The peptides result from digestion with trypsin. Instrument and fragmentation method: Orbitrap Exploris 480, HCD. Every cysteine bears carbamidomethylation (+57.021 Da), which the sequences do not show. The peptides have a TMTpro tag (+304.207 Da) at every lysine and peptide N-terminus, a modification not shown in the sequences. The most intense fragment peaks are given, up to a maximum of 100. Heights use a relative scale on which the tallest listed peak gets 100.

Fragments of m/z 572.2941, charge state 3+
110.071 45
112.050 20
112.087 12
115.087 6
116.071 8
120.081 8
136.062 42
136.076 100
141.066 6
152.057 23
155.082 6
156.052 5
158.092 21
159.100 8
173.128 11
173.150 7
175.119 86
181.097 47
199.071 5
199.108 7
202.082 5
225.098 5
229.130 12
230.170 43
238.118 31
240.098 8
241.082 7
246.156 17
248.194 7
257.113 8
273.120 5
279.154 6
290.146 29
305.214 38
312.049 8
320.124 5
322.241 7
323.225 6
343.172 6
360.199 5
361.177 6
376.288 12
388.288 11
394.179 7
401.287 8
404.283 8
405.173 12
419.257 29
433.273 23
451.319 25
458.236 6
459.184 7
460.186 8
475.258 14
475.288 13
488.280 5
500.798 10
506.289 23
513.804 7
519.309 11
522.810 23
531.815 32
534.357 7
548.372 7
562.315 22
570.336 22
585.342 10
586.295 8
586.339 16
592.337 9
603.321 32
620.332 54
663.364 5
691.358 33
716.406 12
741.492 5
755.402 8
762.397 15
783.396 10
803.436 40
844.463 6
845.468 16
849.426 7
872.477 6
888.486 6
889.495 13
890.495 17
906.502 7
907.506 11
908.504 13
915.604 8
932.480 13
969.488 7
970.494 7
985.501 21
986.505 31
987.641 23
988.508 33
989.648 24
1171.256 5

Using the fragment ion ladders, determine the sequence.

For the precursor at m/z 572.2941 in charge state 3+, the neutral mass is 1713.860 Da.

y series (read from the C-terminus; start 19.018, water plus a proton):
y1 175.119: +156.101 = R
y2 246.156: +71.037 = A
y4 475.258: +229.102 = a gap, perhaps Q + T
y5 603.321: +128.063 = Q
y6 716.406: +113.085 = L/I
y7 803.436: +87.030 = S
y8 932.480: +129.044 = E
Last y ion to whole peptide (MH+): 782.39 = residues left unassigned

b series, reading in from the N-terminus, initial value a proton (1.007):
b1 419.257: +418.250 = N with the terminal +304.21
b2 506.289: +87.032 = S
b3 620.332: +114.043 = N
b4 783.396: +163.064 = Y

The steps fix NSNYESLQ(229.102 Da)AR, where a mass stands for residues that they leave open. I and L are not distinguished.

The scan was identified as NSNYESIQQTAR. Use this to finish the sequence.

The gap of 229.102 is QT, calculated 229.106.
The peptide's calculated mass is 1713.861 Da.

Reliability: 0.99
What each peak is: 136.076: imm. Y, 175.119: y1, 620.332: b3, 803.436: y7, 305.214: tag ion, 603.321: y5, 419.257: b1, 506.289: b2, 158.092: y1-NH3, 246.156: y2, 475.258: y4, 932.480: y8, 112.087: imm. R-NH3, 716.406: y6, 229.130: y2-NH3, 783.396: b4, 592.337: a3, 586.295: y5-NH3, 755.402: a4, 458.236: y4-NH3, 488.280: b2-H2O